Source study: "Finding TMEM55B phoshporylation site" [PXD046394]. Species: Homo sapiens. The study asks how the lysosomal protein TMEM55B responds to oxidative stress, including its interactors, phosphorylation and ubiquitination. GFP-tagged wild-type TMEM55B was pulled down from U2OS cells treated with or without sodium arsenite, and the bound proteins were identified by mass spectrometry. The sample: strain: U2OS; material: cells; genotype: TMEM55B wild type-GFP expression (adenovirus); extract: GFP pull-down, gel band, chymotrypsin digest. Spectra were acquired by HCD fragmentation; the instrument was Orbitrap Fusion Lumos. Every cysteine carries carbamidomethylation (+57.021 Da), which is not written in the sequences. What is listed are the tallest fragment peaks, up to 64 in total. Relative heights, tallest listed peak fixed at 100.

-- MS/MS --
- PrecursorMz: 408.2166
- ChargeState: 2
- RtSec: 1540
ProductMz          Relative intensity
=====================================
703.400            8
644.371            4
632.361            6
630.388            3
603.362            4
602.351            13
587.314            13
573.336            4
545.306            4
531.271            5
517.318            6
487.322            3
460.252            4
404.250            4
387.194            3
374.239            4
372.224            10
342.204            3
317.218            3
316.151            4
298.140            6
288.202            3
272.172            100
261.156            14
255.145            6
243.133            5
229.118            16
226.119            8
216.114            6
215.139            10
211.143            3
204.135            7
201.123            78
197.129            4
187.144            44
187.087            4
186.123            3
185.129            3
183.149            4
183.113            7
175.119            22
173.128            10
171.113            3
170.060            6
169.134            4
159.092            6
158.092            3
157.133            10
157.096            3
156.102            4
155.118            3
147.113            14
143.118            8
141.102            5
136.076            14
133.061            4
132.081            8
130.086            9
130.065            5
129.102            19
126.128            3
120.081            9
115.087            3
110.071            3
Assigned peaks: [(175.119, "y1"), (272.172, "y2"), (587.314, "y5"), (229.118, "b2"), (316.151, "b3"), (158.092, "y1-NH3"), (255.145, "y2-NH3"), (298.140, "b3-H2O"), (201.123, "a2")]
Shortlist:
* DLSIDPR	95%
PTMs: none; Calculated monoisotopic mass: 814.4185 Da; Error: +0.2 ppm; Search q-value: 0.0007; Protein match: WD repeat-containing protein 81 (WDR81, Q562E7); Position in protein: 37-43; Organism: Homo sapiens; Measured neutral mass: 814.419 Da; Residues whose order the peaks leave open: D1-L2, I4-D5